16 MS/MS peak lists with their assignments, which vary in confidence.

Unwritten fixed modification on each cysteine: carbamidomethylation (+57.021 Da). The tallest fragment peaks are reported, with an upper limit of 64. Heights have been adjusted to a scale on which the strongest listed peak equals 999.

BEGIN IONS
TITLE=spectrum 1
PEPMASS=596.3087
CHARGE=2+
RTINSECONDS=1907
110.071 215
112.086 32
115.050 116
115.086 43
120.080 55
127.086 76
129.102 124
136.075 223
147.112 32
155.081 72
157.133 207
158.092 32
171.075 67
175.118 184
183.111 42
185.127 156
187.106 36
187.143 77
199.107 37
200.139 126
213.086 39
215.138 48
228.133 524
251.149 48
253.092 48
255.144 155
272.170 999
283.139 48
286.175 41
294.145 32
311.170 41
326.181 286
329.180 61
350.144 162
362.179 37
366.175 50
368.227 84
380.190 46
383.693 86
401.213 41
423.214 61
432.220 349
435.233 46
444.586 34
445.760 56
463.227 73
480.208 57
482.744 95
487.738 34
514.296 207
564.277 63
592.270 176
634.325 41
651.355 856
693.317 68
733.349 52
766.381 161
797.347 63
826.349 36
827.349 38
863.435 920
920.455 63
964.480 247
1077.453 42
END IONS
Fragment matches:
175.118 → y1+ +R
272.170 → y2+ +P
401.213 → y3+ +E
514.296 → y4+ +L
651.355 → y5+ +H
326.181 → y5++
766.381 → y6+ +D
383.693 → y6++
863.435 → y7+ +P
432.220 → y7++
964.480 → y8+ +T
482.744 → y8++
115.050 → b1+ +(+43.01)-A
228.133 → b2+ +I
329.180 → b3+ +T
158.092 → y1-NH3+
255.144 → y2-NH3+
634.325 → y5-NH3+
423.214 → y7-H2O++
311.170 → b3-H2O+
200.139 → a2+
187.143 → int(IT-CO)
199.107 → int(TP)
213.086 → int(PD)
215.138 → int(IT)
251.149 → int(HL)
253.092 → int(DH)
350.144 → int(PDH)
362.179 → int(HLE-H2O)
366.175 → int(DHL)
380.190 → int(HLE)
463.227 → int(PDHL)
592.270 → int(PDHLE)
110.071 → H immonium
112.086 → R-NH3 immonium
Ranking:
1. (+43.01)-AITPDHLEPR, 99%
Modifications: carbamylation on the N-terminus
Monoisotopic mass: 1190.6044 Da
Residues whose order the peaks leave open: none

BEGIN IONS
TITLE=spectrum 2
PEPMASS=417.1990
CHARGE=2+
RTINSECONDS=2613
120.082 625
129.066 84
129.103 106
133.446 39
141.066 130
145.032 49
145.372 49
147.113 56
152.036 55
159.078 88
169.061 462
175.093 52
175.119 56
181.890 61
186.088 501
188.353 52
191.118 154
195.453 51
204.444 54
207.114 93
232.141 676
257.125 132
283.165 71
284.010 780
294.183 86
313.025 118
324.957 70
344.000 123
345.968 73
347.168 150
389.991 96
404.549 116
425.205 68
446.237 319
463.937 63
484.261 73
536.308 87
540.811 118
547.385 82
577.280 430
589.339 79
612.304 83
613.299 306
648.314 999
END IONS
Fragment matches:
175.119 → y1+ +R
232.141 → y2+ +G
347.168 → y3+ +D
446.237 → y4+ +V
577.280 → y5+ +M
648.314 → y6+ +A
186.088 → b2+ +GQ
257.125 → b3+ +A
169.061 → b2-NH3+
Ranking:
1. GQAMVDGR, 90%
Modifications: none
Monoisotopic mass: 832.3861 Da
Residues whose order the peaks leave open: G1-Q2

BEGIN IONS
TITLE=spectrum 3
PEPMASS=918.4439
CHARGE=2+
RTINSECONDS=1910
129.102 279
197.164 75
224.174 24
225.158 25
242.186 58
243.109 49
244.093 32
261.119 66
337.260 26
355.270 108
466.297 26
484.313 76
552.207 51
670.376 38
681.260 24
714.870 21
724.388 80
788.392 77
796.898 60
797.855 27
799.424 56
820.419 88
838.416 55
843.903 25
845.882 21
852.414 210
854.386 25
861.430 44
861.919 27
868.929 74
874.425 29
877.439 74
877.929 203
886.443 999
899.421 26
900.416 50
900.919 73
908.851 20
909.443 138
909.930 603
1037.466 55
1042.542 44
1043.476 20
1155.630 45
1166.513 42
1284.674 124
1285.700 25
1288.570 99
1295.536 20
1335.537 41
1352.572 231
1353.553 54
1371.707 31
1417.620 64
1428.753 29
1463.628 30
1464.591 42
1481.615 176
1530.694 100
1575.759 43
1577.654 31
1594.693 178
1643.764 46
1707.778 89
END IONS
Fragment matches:
261.119 → y2+ +QN
552.207 → y5+ +SGM(+15.99)
681.260 → y6+ +E
1037.466 → y9+ +SRL
1166.513 → y10+ +E
1295.536 → y11+ +E
1352.572 → y12+ +G
1481.615 → y13+ +E
1594.693 → y14+ +L
797.855 → y14++
1707.778 → y15+ +L
854.386 → y15++
242.186 → b2+ +KL
355.270 → b3+ +L
484.313 → b4+ +E
670.376 → b6+ +GE
799.424 → b7+ +E
886.443 → b8+ +S
1042.542 → b9+ +R
1155.630 → b10+ +L
1284.674 → b11+ +E
1371.707 → b12+ +S
1428.753 → b13+ +G
714.870 → b13++
1575.759 → b14+ +M(+15.99)
788.392 → b14++
852.414 → b15++ +Q
243.109 → y2-H2O+
244.093 → y2-NH3+
1288.570 → y12-CH4SO+
1335.537 → y12-NH3+
1417.620 → y13-CH4SO+
1464.591 → y13-NH3+
1530.694 → y14-CH4SO+
1577.654 → y14-NH3+
845.882 → y15-NH3++
224.174 → b2-H2O+
225.158 → b2-NH3+
337.260 → b3-H2O+
466.297 → b4-H2O+
843.903 → b15-NH3++
909.443 → parent-H2O++
909.930 → parent-NH3++
Ranking:
1. KLLEGEESRLESGM(+15.99)QN, 99%
Modifications: oxidation on M14
Monoisotopic mass: 1834.8731 Da
Residues whose order the peaks leave open: none

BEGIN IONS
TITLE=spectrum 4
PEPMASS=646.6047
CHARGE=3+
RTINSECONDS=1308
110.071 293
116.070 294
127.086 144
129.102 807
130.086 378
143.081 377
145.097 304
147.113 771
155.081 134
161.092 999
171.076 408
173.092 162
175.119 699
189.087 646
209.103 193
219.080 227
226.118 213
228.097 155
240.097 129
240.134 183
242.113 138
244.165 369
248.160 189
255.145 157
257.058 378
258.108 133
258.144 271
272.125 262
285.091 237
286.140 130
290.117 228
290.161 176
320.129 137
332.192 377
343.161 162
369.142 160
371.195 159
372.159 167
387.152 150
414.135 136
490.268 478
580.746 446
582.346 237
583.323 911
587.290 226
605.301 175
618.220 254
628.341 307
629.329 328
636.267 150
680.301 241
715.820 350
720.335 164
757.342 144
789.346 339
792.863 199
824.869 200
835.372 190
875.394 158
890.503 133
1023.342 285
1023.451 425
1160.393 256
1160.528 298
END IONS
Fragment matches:
147.113 → y1+ +K
332.192 → y3+ +GQ
490.268 → y5+ +GT
605.301 → y6+ +D
580.746 → y11++
680.301 → y13++ +AQ
715.820 → y14++ +A
189.087 → b2+ +TS
129.102 → y1-H2O+
130.086 → y1-NH3+
258.144 → y2-NH3+
587.290 → y6-H2O+
636.267 → y12-NH3++
171.076 → b2-H2O+
272.125 → b3-H2O+
343.161 → b4-H2O+
161.092 → a2+
290.117 → int(AM(+15.99)A)
320.129 → int(TAM(+15.99))
110.071 → H immonium
Ranking:
1. TSTAM(+15.99)AAQHGMDDDGTGQK, 55%
2. TSTAMAAQHGM(+15.99)DDDGTGQK, 35%
The doubt is over which residue is modified.

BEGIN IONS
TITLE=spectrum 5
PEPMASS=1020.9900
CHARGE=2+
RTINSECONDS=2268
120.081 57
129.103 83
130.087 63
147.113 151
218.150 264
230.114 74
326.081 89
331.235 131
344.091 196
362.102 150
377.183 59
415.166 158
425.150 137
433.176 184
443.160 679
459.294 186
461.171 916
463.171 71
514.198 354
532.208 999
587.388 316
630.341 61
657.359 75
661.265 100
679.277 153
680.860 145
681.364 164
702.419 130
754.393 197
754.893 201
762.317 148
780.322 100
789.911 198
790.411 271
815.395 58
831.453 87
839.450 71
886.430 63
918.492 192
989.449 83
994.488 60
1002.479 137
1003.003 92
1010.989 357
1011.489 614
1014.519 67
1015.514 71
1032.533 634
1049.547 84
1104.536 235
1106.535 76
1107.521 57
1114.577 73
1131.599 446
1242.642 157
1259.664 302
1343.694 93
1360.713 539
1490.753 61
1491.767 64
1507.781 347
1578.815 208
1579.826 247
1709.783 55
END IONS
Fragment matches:
147.113 → y1+ +K
218.150 → y2+ +A
331.235 → y3+ +L
459.294 → y5+ +GA
587.388 → y6+ +K
702.419 → y7+ +D
831.453 → y8+ +E
918.492 → y9+ +S
1032.533 → y10+ +N
1131.599 → y11+ +V
1259.664 → y12+ +Q
630.341 → y12++
1360.713 → y13+ +T
680.860 → y13++
1507.781 → y14+ +F
754.393 → y14++
1578.815 → y15+ +A
789.911 → y15++
839.450 → y16++ +V
1709.783 → b16+
129.103 → y1-H2O+
130.087 → y1-NH3+
1014.519 → y10-H2O+
1015.514 → y10-NH3+
1114.577 → y11-NH3+
1242.642 → y12-NH3+
1343.694 → y13-NH3+
1490.753 → y14-NH3+
230.114 → int(TQ)
377.183 → int(FTQ)
120.081 → F immonium
681.364 → y13++ M+1
754.893 → y14++ M+1
790.411 → y15++ M+1
1491.767 → y14-NH3+ M+1
1579.826 → y15+ M+1
Ranking:
1. CTTVAFTQVNSEDKGALAK selected as M+1, 90%
Modifications: only the fixed ones
Monoisotopic mass: 2038.9994 Da
Residues whose order the peaks leave open: C1-T3, G15-A16

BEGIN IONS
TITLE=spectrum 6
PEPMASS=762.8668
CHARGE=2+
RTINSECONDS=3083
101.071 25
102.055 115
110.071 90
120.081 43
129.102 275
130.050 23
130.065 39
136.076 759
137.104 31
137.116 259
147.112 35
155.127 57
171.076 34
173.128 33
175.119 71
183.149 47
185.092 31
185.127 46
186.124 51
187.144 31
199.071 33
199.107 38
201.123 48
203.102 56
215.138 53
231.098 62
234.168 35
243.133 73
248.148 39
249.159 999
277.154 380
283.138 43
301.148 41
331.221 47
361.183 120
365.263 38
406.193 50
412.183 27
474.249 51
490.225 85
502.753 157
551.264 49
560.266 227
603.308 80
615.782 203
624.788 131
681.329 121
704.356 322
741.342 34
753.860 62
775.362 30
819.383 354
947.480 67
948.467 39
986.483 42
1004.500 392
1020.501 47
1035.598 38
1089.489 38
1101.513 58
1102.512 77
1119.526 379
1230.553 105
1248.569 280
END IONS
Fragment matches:
361.183 → y3+ +RAD
490.225 → y4+ +E
603.308 → y5+ +L
704.356 → y6+ +T
819.383 → y7+ +D
947.480 → y8+ +K
1004.500 → y9+ +G
502.753 → y9++
1119.526 → y10+ +N(+0.98)
560.266 → y10++
1248.569 → y11+ +E
624.788 → y11++
681.329 → y12++ +L
277.154 → b2+ +YL
406.193 → b3+ +E
986.483 → y9-H2O+
1101.513 → y10-H2O+
551.264 → y10-H2O++
1230.553 → y11-H2O+
615.782 → y11-H2O++
249.159 → a2+
753.860 → parent-H2O++
186.124 → int(GK)
187.144 → int(TL-CO)
215.138 → int(TL)
243.133 → int(LE)
301.148 → int(N(+0.98)GK)
102.055 → E immonium
136.076 → Y immonium
1102.512 → y10-H2O+ M+1
Ranking:
1. YLEN(+0.98)GKDTLERAD, 99%
Modifications: deamidation on N4
Monoisotopic mass: 1523.7104 Da
Residues whose order the peaks leave open: R11-D13

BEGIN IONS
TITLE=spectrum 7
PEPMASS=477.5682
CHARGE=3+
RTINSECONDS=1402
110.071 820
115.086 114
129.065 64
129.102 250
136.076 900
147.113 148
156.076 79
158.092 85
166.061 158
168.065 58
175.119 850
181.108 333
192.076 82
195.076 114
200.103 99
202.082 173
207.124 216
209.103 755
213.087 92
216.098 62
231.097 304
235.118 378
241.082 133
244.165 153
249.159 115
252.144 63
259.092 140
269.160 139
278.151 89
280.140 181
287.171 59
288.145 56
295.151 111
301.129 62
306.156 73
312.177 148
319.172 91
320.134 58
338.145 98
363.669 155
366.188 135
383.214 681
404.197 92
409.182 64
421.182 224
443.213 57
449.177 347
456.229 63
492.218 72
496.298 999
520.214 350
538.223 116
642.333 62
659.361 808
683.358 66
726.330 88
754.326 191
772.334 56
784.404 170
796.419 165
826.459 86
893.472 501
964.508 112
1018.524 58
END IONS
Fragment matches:
175.119 → y1+ +R
312.177 → y2+ +H
383.214 → y3+ +A
496.298 → y4+ +I
659.361 → y5+ +Y
796.419 → y6+ +H
893.472 → y7+ +P
964.508 → y8+ +A
259.092 → b2+ +EE
538.223 → b5+ +AHA
772.334 → b7+ +PH
158.092 → y1-NH3+
295.151 → y2-NH3+
366.188 → y3-NH3+
642.333 → y5-NH3+
241.082 → b2-H2O+
449.177 → b4-H2O+
520.214 → b5-H2O+
754.326 → b7-H2O+
231.097 → a2+
181.108 → int(AH-CO)
207.124 → int(PH-CO)
209.103 → int(AH)
235.118 → int(PH)
280.140 → int(AHA)
301.129 → int(HY)
306.156 → int(HAP)
320.134 → int(EAH-H2O)
338.145 → int(EAH)
409.182 → int(EAHA)
443.213 → int(HAPH)
110.071 → H immonium
136.076 → Y immonium
Ranking:
1. EEAHAPHYIAHR, 99%
Modifications: none
Monoisotopic mass: 1429.6851 Da
Residues whose order the peaks leave open: A3-H4

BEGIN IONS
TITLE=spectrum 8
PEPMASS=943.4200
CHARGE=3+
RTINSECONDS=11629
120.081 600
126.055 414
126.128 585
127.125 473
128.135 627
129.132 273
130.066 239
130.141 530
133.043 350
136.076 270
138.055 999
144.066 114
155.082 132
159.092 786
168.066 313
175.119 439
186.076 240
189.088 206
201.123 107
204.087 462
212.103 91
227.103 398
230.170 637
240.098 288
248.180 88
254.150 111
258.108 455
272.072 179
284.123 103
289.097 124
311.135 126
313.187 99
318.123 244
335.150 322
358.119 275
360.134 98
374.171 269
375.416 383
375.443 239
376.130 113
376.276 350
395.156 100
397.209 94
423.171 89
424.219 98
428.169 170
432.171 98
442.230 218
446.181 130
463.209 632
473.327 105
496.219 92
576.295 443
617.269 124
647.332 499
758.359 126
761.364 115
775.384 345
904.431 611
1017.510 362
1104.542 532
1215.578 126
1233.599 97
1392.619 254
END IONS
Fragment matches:
175.119 → y1+ +R
335.150 → y2+ +C
463.209 → y3+ +Q
576.295 → y4+ +L
647.332 → y5+ +A
775.384 → y6+ +Q
904.431 → y7+ +E
1017.510 → y8+ +L
1104.542 → y9+ +S
1392.619 → y11+ +CQ
189.088 → b2+ +TS
318.123 → y2-NH3+
446.181 → y3-NH3+
758.359 → y6-NH3+
1215.578 → y10-NH3+
258.108 → b3-H2O+
442.230 → b5-H2O+
284.123 → int(Q(+0.98)GP)
313.187 → int(QAL)
358.119 → int(CQS-H2O)
374.171 → int(PEF)
376.130 → int(CQS)
120.081 → F immonium
133.043 → C(cam) immonium
159.092 → W immonium
Ranking:
1. TSSLACAQ(+0.98)GPEFWCQSLEQALQCR, 65%
2. TSSLACAQGPEFWCQSLEQALQCR selected as M+1, 20%
3. TSSLACAQGPEFWCQ(+0.98)SLEQALQCR, 5%

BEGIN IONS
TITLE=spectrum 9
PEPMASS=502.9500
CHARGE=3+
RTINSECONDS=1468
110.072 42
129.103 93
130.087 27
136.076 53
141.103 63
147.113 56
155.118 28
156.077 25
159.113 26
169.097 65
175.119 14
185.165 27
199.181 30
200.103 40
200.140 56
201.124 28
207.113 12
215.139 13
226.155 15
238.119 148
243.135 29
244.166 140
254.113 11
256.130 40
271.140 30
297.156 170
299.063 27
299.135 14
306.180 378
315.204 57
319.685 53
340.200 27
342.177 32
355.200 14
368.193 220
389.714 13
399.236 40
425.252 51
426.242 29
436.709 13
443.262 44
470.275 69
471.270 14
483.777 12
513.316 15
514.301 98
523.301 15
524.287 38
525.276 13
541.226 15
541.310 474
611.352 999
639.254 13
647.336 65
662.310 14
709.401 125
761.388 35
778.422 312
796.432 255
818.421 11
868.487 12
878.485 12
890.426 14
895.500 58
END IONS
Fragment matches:
147.113 → y1+ +K
244.166 → y2+ +P
315.204 → y3+ +A
443.262 → y4+ +Q
514.301 → y5+ +A
611.352 → y6+ +P
306.180 → y6++
868.487 → y9+ +ASV
200.140 → b2+ +KA
399.236 → b4+ +QA
470.275 → b5+ +A
541.310 → b6+ +A
319.685 → b7++ +P
709.401 → b8+ +A
355.200 → b8++
796.432 → b9+ +S
895.500 → b10+ +V
129.103 → y1-H2O+
130.087 → y1-NH3+
226.155 → y2-H2O+
425.252 → y4-H2O+
523.301 → b6-H2O+
524.287 → b6-NH3+
778.422 → b9-H2O+
389.714 → b9-H2O++
513.316 → a6+
141.103 → int(AP-CO)
169.097 → int(AP)
200.103 → int(AQ)
238.119 → int(PAS-H2O)
256.130 → int(PAS)
271.140 → int(AQA)
297.156 → int(PAQ)
342.177 → int(AQAA)
368.193 → int(PAQA)
Ranking:
1. KAQAAAPASVPAQAPK selected as M+1, 90%
Modifications: none
Monoisotopic mass: 1504.8362 Da
Residues whose order the peaks leave open: K1-A2, Q3-A4

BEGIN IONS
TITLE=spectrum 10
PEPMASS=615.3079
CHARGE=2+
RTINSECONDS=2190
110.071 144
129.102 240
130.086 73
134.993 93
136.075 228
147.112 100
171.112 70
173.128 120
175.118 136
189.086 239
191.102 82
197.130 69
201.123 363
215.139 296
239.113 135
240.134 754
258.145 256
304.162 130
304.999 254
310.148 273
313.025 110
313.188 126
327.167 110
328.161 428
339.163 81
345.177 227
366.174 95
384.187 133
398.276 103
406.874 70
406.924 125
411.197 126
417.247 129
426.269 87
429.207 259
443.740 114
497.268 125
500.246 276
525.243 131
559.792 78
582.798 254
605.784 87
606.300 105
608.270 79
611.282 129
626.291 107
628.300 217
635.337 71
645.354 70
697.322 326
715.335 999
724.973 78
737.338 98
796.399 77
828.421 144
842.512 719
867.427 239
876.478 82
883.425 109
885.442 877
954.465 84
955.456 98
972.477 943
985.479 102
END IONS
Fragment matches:
191.102 → y2+ +TA
328.161 → y3+ +H
429.207 → y4+ +T
500.246 → y5+ +A
628.300 → y6+ +Q
715.335 → y7+ +S
828.421 → y8+ +L
885.442 → y9+ +G
972.477 → y10+ +S
258.145 → b3+ +GSL
345.177 → b4+ +S
310.148 → y3-H2O+
411.197 → y4-H2O+
611.282 → y6-NH3+
697.322 → y7-H2O+
867.427 → y9-H2O+
954.465 → y10-H2O+
955.456 → y10-NH3+
240.134 → b3-H2O+
327.167 → b4-H2O+
384.187 → b5-H2O+
497.268 → b6-H2O+
606.300 → parent-H2O++
171.112 → int(GL)
173.128 → int(SL-CO)
201.123 → int(SL)
239.113 → int(TH)
110.071 → H immonium
Ranking:
1. GSLSGLSQATHTA, 99%
Modifications: none
Monoisotopic mass: 1228.6048 Da
Residues whose order the peaks leave open: G1-L3, T12-A13

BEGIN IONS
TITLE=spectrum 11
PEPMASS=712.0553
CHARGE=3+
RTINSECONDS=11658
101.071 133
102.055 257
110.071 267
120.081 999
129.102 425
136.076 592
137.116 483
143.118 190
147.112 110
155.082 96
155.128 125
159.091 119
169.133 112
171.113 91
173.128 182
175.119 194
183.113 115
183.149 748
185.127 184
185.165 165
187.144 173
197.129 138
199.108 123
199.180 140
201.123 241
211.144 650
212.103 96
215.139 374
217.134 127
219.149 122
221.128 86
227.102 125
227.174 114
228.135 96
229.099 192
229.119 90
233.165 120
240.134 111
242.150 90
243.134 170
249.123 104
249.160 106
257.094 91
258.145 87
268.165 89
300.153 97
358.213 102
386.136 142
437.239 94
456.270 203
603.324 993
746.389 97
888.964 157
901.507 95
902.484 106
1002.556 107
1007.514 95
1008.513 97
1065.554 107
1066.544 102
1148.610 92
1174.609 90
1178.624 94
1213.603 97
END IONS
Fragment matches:
175.119 → y1+ +R
603.324 → y5+
902.484 → y8+ +ALD
1065.554 → y9+ +Y
888.964 → y15++
211.144 → b2+ +PL
358.213 → b3+ +F
183.149 → a2+
437.239 → int(PPIE)
102.055 → E immonium
120.081 → F immonium
136.076 → Y immonium
Ranking:
1. PLFPPIEKFYALDPSFPR, 90%
Modifications: none
Monoisotopic mass: 2133.1299 Da
Residues whose order the peaks leave open: P1-L2, P4-F9, A11-D13, P14-P17

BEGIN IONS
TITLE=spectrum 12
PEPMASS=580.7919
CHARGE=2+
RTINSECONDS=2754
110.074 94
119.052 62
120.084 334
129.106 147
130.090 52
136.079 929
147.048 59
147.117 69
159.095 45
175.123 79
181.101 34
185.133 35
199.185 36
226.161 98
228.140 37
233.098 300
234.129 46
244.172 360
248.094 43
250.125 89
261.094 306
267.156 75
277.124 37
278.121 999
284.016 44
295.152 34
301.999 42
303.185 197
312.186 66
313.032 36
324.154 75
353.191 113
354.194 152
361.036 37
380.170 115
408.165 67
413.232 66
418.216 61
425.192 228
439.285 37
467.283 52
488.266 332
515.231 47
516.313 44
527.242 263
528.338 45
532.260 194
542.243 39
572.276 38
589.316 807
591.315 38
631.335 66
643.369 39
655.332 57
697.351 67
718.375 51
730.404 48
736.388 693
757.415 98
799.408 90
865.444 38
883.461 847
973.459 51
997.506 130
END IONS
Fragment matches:
997.506 → y8+
572.276 → parent-NH3++
Ranking:
1. YNFFQASRK, 60%
2. another sequence or form, 40%

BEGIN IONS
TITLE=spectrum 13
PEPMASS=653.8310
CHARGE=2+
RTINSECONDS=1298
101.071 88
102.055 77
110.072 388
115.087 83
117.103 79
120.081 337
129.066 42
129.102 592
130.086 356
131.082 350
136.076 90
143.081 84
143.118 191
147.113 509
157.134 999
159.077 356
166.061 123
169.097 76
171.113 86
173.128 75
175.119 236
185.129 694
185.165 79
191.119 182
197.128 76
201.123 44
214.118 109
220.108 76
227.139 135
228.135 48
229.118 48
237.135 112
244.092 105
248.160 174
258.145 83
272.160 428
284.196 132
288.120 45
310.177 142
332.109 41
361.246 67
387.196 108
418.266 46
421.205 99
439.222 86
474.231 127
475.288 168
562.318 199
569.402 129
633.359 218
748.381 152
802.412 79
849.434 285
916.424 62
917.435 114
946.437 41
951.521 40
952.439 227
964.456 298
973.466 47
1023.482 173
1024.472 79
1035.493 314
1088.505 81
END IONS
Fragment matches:
147.113 → y1+ +K
248.160 → y2+ +T
361.246 → y3+ +L
418.266 → y4+ +G
475.288 → y5+ +G
562.318 → y6+ +S
633.359 → y7+ +A
748.381 → y8+ +D
849.434 → y9+ +T
964.456 → y10+ +D
1035.493 → y11+ +A
159.077 → b2+ +SA
272.160 → b3+ +L
129.102 → y1-H2O+
130.086 → y1-NH3+
946.437 → y10-H2O+
131.082 → a2+
228.135 → int(GGL)
288.120 → int(ADT)
332.109 → int(DTD)
Ranking:
1. SALADTDASGGLTK, 99%
Modifications: none
Monoisotopic mass: 1305.6412 Da
Residues whose order the peaks leave open: S1-A2

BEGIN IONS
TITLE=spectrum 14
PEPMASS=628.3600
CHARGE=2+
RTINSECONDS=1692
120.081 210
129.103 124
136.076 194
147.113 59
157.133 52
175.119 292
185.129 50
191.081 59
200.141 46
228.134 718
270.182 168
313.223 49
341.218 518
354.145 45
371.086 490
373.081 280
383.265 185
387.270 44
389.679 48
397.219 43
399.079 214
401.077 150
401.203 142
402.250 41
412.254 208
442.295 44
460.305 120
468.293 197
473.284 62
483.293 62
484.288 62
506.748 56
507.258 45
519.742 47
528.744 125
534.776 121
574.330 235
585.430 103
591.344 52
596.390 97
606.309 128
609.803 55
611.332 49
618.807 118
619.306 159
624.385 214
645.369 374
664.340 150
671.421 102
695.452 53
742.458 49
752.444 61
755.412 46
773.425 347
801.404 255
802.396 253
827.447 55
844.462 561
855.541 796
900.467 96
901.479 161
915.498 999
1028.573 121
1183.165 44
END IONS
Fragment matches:
175.119 → y1+ +R
402.250 → y3+ +LN
473.284 → y4+ +A
574.330 → y5+ +T
645.369 → y6+ +A
773.425 → y7+ +Q
844.462 → y8+ +A
915.498 → y9+ +A
1028.573 → y10+ +I
228.134 → b2+ +(+43.01)-AL
341.218 → b3+ +I
412.254 → b4+ +A
483.293 → b5+ +A
755.412 → y7-H2O+
827.447 → y8-NH3+
200.141 → a2+
313.223 → a3+
157.133 → int(IA-CO)
185.129 → int(IA)
Ranking:
1. (+43.01)-ALIAAQATALNR, 99%
Modifications: carbamylation on the N-terminus
Monoisotopic mass: 1254.7044 Da
Residues whose order the peaks leave open: A1-L2, L10-N11

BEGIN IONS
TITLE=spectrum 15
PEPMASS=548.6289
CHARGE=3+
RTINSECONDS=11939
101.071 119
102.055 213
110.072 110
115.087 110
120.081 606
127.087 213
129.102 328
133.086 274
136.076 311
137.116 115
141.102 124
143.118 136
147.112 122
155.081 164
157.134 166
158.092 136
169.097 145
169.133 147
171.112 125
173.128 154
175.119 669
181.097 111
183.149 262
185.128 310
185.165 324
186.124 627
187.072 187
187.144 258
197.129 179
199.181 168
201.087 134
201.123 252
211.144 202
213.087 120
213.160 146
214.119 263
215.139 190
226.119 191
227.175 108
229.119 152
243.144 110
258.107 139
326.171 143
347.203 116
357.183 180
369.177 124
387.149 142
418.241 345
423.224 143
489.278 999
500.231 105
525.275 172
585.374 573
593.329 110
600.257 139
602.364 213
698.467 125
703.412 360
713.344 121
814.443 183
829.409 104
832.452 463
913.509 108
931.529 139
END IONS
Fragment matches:
175.119 → y1+ +R
347.203 → y3+ +TA
418.241 → y4+ +A
489.278 → y5+ +A
602.364 → y6+ +I
703.412 → y7+ +T
832.452 → y8+ +E
931.529 → y9+ +V
214.119 → b2+ +NV
600.257 → b6+
713.344 → b7+ +L
158.092 → y1-NH3+
814.443 → y8-H2O+
913.509 → y9-H2O+
186.124 → a2+
258.107 → int(DAA)
387.149 → int(DAAE)
102.055 → E immonium
Ranking:
1. NVDAAELVETIAATAR, 99%
Modifications: none
Monoisotopic mass: 1642.8526 Da
Residues whose order the peaks leave open: N1-V2, D3-E6, T14-A15

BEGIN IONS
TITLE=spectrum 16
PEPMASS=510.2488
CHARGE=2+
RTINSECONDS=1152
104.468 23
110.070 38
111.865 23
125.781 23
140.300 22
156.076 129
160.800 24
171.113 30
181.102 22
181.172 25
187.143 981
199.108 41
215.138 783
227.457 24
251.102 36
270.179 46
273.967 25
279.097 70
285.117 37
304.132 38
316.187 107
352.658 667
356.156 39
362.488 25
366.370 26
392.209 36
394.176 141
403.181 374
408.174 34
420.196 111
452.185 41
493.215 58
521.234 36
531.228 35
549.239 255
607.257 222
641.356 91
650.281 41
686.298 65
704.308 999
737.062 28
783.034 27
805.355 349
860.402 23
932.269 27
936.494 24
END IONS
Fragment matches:
156.076 → y1+ +H
285.117 → y2+ +E
356.156 → y3+ +A
493.215 → y4+ +H
607.257 → y6+ +GG
304.132 → y6++
704.308 → y7+ +P
352.658 → y7++
805.355 → y8+ +T
403.181 → y8++
215.138 → b2+ +TL
316.187 → b3+ +T
686.298 → y7-H2O+
394.176 → y8-H2O++
187.143 → a2+
171.113 → int(TP-CO)
199.108 → int(TP)
420.196 → int(PGGHA)
549.239 → int(PGGHAE)
110.070 → H immonium
Ranking:
1. TLTPGGHAEH, 99%
Modifications: none
Monoisotopic mass: 1018.4832 Da
Residues whose order the peaks leave open: T1-L2

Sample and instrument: Species of origin: Homo sapiens. Fragmentation: HCD.